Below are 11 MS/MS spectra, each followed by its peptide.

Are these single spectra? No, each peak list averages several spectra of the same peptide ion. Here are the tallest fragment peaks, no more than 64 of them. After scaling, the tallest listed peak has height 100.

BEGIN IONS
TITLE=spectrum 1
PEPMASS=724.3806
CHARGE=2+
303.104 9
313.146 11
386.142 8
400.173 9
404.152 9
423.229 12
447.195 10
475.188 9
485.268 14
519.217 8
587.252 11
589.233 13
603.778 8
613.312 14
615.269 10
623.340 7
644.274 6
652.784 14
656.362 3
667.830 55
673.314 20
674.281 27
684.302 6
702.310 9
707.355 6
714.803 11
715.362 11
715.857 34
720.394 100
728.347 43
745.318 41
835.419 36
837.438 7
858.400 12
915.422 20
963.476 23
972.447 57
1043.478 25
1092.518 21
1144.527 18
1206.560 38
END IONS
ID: IKNEQDPSLTFR (very strong)
Peak annotations: y6 = 720.39, y11(2+) = 667.83, b6 = 728.35, y10 = 1206.56, y7 = 835.42, precursor-NH3(2+) = 715.86, y8 = 963.48, y9 = 1092.52, b4 = 485.27, y3 = 423.23, precursor-H2O(2+) = 715.36, y10(2+) = 603.78, y5 = 623.34

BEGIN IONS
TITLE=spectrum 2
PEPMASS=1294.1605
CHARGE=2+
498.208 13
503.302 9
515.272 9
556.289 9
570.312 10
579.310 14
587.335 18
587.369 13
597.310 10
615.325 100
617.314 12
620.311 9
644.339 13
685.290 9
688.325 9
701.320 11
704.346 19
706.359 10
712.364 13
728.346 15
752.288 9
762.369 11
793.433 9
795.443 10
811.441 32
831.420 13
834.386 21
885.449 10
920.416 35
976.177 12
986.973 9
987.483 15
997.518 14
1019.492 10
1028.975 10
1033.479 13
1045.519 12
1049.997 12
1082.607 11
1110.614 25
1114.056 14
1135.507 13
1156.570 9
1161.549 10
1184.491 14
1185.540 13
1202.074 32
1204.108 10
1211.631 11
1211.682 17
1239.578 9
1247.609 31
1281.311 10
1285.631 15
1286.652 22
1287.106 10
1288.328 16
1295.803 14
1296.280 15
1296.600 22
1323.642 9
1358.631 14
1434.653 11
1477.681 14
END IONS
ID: LATTDLPVWLTELDVSESDVDLR (very strong)
Peak annotations: b6 = 615.33, y8 = 920.42, y21(2+) = 1202.07, b8 = 811.44, y11 = 1247.61, b10 = 1110.61, y6 = 704.35, a6 = 587.34, precursor-NH3(2+) = 1285.63, y17(2+)+i = 987.48, b9 = 997.52, y12-H2O = 1358.63, y13 = 1477.68, b7 = 712.36, y5 = 617.31, a10 = 1082.61, b11 = 1211.63, b6-H2O = 597.31, y9 = 1019.49, b8-H2O = 793.43, y17(2+) = 986.97

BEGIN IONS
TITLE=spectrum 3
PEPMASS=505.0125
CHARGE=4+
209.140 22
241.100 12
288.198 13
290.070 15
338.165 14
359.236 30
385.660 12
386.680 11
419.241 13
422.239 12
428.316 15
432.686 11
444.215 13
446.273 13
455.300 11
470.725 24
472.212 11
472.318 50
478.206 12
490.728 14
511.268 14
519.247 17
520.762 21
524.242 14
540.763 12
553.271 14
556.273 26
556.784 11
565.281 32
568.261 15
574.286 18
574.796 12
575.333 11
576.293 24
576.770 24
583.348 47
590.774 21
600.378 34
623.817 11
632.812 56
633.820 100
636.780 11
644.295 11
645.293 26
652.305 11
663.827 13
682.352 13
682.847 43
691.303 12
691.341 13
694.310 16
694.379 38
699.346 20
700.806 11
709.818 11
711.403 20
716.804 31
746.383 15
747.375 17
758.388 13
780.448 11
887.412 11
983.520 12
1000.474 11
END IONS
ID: IPDHVHISTEC(+57.02)QQLIAR (strong)
Peak annotations: y4 = 472.32, y5-NH3 = 583.35, y5 = 600.38, b10(2+) = 565.28, y3 = 359.24, b10-H2O(2+) = 556.27, b11(2+) = 645.29, y6-NH3 = 711.40, b6 = 699.35, y4-NH3 = 455.30, y8-NH3 = 1000.47, b12-NH3(2+) = 700.81, b10-H2O(2+)+i = 556.78

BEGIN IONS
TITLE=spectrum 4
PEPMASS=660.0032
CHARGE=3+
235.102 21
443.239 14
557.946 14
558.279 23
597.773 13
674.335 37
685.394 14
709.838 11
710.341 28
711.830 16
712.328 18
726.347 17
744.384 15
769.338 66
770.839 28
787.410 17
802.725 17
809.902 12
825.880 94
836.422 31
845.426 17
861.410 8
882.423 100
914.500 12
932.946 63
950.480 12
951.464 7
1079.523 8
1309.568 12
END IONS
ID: ITILDLDDEYINC(+57.02)RPK (very strong)
Peak annotations: y14(2+) = 882.42, y13(2+) = 825.88, y12(2+) = 769.34, y15(2+) = 932.95, y5 = 674.34, y11(2+)+i = 712.33, y6 = 787.41, y11(2+) = 711.83, internal-TILD = 443.24, y9(2+) = 597.77, y10 = 1309.57, y7 = 950.48, y8 = 1079.52

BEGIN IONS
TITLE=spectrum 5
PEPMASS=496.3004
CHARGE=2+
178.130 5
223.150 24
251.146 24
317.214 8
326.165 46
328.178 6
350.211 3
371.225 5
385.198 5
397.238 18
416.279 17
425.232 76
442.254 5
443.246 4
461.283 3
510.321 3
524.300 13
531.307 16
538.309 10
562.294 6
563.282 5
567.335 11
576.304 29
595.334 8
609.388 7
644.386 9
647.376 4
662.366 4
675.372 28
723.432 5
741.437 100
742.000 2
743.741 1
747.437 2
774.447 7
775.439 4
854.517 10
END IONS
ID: HLPIDVVAK (very strong)
Peak annotations: y7 = 741.44, internal-PIDV = 425.23, internal-PID = 326.17, b5 = 576.30, b6 = 675.37, b2 = 251.15, a2 = 223.15, y4 = 416.28, y5 = 531.31, internal-PIDVV = 524.30, y8 = 854.52, y6 = 644.39, internal-PIDVVA = 595.33, y3 = 317.21, b7 = 774.45, internal-IDV = 328.18, internal-DVVA = 385.20, y7(2+) = 371.23, y7-H2O = 723.43, b7+i = 775.44, a6 = 647.38, b4 = 461.28

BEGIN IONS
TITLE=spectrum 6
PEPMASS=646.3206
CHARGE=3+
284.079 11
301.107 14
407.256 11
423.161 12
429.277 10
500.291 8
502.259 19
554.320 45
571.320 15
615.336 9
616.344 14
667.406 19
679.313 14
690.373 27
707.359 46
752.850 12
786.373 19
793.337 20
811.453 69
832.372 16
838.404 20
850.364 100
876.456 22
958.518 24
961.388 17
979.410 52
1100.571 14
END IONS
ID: IPFVPISGFEGDNM(+15.99)IER (strong)
Peak annotations: y7 = 850.36, b8 = 811.45, y8 = 979.41, b5 = 554.32, b9 = 958.52, y6 = 793.34, b6 = 667.41, internal-PISGF = 502.26, y8-H2O = 961.39

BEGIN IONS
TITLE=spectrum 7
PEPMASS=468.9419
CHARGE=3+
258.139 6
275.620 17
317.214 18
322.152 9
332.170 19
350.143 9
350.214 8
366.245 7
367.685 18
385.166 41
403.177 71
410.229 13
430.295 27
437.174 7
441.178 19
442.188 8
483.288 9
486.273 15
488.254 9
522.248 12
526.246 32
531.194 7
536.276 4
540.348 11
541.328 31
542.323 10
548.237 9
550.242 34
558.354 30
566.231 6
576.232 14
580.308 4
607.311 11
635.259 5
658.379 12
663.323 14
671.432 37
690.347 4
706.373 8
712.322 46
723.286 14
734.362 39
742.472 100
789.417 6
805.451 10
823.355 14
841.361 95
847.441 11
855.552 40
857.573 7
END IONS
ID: HQHFLALQLGLK (very strong)
Peak annotations: y7 = 742.47, b3 = 403.18, b3-H2O = 385.17, y8 = 855.55, b6 = 734.36, y6 = 671.43, b4 = 550.24, y5-NH3 = 541.33, y5 = 558.35, y4 = 430.30, b5(2+) = 332.17, b6(2+) = 367.69, y3 = 317.21, b5 = 663.32, a4 = 522.25, b7 = 847.44, y5-NH3+i = 542.32, b8(2+) = 488.25, a6 = 706.37, b9-NH3(2+) = 536.28

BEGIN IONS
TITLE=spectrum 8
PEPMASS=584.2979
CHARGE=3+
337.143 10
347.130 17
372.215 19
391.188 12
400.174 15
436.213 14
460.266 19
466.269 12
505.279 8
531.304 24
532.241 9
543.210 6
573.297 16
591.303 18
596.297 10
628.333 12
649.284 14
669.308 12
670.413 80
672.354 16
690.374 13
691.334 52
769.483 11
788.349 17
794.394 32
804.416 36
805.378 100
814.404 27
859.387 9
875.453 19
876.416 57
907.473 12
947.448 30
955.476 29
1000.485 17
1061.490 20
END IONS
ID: IIYGGSVNAANC(+57.02)AELAK (very strong)
Peak annotations: y7 = 805.38, y8 = 876.42, y6 = 691.33, b8 = 804.42, y9 = 947.45, y5 = 531.30, y10 = 1061.49, y4 = 460.27, b9 = 875.45, b6 = 591.30, y7-NH3 = 788.35, b7-H2O = 672.35, b6-H2O = 573.30, b7 = 690.37, internal-IYGG = 391.19, y8-NH3 = 859.39

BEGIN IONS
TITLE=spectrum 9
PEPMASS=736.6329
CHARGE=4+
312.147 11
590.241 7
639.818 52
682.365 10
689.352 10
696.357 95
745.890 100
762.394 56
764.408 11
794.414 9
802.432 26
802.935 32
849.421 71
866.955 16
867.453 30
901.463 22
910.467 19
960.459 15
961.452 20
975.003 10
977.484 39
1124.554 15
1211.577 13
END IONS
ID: KDLSNHVQIENIVIESFQSPFEEIK (strong)
Peak annotations: b13(2+) = 745.89, b12(2+) = 696.36, y7 = 849.42, y6 = 762.39, b11(2+) = 639.82, y8 = 977.48, b14(2+)+i = 802.94, b15(2+)+i = 867.45, b14(2+) = 802.43, b16-H2O(2+) = 901.46, b16(2+) = 910.47, b15(2+) = 866.96, y9 = 1124.55, y8-NH3 = 960.46, y10 = 1211.58, b17-H2O(2+) = 975.00, b7 = 794.41

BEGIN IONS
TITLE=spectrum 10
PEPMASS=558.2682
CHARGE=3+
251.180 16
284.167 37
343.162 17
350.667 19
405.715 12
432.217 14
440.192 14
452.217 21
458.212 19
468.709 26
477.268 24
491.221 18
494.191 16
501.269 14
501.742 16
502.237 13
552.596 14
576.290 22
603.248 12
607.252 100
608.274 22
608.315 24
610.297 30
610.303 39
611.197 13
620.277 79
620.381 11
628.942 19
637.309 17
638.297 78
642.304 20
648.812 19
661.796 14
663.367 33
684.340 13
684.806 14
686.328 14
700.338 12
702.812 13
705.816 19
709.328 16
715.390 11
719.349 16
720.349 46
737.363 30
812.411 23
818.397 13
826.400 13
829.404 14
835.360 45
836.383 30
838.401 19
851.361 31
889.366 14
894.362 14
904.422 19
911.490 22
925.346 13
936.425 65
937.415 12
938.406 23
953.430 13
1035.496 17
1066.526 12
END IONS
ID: HINSWVTDIYC(+57.02)HK (very strong)
Peak annotations: y4 = 607.25, b5-H2O = 620.28, b5 = 638.30, y7 = 936.43, y5 = 720.35, y6 = 835.36, a5 = 610.30, y2 = 284.17, b6 = 737.36, y7(2+) = 468.71, b4 = 452.22, b7 = 838.40, y8 = 1035.50, b6-H2O = 719.35, precursor-NH3(3+) = 552.60, b8 = 953.43, y11-H2O(2+) = 702.81, b9 = 1066.53, y7+i = 937.42

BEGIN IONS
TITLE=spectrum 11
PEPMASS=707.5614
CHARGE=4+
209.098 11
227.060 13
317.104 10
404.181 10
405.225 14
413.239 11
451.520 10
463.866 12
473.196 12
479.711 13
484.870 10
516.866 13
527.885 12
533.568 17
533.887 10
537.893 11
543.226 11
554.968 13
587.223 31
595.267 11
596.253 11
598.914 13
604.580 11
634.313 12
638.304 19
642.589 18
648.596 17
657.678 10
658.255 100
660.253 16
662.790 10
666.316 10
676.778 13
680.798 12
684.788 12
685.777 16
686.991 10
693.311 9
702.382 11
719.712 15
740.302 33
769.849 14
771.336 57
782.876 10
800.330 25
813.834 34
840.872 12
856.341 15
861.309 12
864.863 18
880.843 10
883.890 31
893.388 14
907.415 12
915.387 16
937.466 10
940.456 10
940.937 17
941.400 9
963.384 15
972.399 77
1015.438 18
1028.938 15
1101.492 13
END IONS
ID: KFEDHYHFSC(+57.02)QFTTDLIAMNHAD (strong)
Peak annotations: y6 = 658.26, b15(2+) = 972.40, y7 = 771.34, b12(2+) = 813.83, b11(2+) = 740.30, y5 = 587.22, b15(3+) = 648.60, b16(2+) = 1028.94, b15-H2O(2+) = 963.38, internal-DLIA = 413.24, b9(2+) = 596.25

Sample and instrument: Sample: Zea mays. Ion dissociation was performed by CID.